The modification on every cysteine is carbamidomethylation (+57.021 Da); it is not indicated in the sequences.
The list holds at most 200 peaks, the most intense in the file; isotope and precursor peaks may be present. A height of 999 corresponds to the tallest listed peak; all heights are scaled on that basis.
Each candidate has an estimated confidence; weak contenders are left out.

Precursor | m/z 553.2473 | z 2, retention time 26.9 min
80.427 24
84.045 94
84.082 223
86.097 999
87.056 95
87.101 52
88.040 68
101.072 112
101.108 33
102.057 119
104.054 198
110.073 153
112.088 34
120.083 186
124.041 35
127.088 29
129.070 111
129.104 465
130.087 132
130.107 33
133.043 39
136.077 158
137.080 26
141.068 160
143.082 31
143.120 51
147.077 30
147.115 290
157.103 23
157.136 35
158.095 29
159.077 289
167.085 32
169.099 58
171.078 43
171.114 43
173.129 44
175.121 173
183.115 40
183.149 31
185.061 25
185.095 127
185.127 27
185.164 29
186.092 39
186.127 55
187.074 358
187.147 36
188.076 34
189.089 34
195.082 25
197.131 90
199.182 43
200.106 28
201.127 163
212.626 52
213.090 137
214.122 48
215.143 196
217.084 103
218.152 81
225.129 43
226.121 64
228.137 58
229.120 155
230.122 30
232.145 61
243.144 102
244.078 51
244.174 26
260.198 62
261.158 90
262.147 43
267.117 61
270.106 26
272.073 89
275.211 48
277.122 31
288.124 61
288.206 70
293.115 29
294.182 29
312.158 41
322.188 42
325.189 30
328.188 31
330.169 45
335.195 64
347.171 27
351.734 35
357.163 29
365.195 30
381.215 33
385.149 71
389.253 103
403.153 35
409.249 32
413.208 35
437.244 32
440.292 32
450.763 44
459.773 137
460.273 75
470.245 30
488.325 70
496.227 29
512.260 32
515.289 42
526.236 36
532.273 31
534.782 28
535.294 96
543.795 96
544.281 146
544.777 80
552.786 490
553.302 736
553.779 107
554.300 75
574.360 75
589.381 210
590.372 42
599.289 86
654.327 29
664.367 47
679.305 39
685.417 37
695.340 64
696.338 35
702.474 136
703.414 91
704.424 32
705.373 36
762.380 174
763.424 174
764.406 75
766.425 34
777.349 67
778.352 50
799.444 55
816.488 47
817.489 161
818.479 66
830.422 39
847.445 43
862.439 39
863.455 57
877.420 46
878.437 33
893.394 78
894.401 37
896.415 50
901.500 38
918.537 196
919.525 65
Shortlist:
1) DPMYSMYAK, probability 0.55
Measured neutral mass: 1104.480 Da
Annotated peaks:
Imm-K-17 84.082
a1 88.040
Imm-K 101.108
Imm-M 104.054
y1-18 129.104
y1-17 130.087
y1-18 M+1 130.107
Imm-Y 136.077
Imm-Y M+1 137.080
y1 147.115
a2 185.095
b2-18 195.082
y2-17 201.127
b2 213.090
y2 218.152
y3 381.215
y4 512.260
y5 599.289
y7 893.394
y7 M+1 894.401

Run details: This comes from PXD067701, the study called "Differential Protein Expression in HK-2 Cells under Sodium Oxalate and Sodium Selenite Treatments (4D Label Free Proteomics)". Derived from Homo sapiens. Recorded for this sample: strain: HK-2; material: cells; treatment: sodium oxalate. Protein cleavage by trypsin. The fragmentation method was HCD, and the measurements were made on Q Exactive.